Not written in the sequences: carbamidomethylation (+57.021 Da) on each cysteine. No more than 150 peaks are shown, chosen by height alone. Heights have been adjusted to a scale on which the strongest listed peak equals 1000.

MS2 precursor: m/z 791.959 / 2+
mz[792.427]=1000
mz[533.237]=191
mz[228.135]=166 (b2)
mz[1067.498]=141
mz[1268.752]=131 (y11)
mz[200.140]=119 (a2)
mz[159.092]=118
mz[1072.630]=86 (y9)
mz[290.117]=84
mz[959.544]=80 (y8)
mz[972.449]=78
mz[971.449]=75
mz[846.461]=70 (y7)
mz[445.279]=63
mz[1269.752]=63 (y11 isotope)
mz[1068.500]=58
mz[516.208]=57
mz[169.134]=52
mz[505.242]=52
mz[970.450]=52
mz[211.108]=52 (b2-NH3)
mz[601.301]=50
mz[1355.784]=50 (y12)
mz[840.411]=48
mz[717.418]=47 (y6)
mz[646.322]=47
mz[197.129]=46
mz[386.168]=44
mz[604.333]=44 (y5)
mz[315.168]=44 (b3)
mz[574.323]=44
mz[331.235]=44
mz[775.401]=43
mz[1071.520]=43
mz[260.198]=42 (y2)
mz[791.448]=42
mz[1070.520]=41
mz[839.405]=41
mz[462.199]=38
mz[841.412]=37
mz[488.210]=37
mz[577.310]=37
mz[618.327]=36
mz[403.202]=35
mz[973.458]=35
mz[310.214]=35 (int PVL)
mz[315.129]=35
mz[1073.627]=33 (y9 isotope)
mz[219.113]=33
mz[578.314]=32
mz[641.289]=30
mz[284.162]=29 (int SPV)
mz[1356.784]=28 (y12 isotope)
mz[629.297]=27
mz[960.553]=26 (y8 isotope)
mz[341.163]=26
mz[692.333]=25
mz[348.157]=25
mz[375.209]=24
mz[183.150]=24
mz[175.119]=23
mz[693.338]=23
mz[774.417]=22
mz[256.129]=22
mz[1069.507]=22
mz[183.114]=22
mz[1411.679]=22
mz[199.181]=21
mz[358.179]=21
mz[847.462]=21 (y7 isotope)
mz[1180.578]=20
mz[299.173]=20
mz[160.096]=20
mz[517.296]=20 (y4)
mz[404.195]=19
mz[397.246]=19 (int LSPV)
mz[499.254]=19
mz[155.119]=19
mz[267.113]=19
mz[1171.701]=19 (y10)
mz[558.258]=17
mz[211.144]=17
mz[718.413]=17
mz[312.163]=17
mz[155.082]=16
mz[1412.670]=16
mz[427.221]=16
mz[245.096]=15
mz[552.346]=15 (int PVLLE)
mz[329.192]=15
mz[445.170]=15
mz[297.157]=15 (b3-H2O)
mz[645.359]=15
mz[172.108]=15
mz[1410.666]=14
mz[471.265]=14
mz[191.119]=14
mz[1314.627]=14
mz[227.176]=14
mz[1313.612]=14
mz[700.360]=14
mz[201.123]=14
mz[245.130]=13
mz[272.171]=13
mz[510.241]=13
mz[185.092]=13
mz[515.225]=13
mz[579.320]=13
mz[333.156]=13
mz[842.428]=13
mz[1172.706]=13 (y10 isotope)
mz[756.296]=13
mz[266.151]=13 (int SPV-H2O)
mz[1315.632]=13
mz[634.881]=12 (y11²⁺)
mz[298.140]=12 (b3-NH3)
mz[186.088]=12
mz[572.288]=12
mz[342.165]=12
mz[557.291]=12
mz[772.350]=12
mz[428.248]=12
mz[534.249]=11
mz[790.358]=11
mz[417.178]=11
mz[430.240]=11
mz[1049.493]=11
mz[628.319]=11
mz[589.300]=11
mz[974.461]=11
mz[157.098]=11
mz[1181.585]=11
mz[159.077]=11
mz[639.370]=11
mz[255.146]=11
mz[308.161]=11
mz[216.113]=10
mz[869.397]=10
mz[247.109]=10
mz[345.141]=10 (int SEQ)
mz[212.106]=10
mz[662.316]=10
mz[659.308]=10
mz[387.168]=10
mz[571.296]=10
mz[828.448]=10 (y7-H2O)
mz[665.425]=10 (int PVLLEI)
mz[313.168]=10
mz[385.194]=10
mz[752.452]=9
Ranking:
1. NLSPVLLEISEQLK (0.99)
Mods: none | Formula: C71H123N17O23 | Intensity explained: 24% | Neutral mass: 1581.903 Da
Probable second peptide in the scan: TGMLLPTLDMTMMK/2 at m/z 791.89, with b2 159.077, b3 290.117, b4 403.202, y4 510.241, y5 641.289, y7 869.397, y8 970.450, y9 1067.498, y10 1180.578

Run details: The sample derives from Bombyx mori. Digestion enzyme: trypsin. Acquisition details: instrument Orbitrap Exploris 480, fragmentation HCD.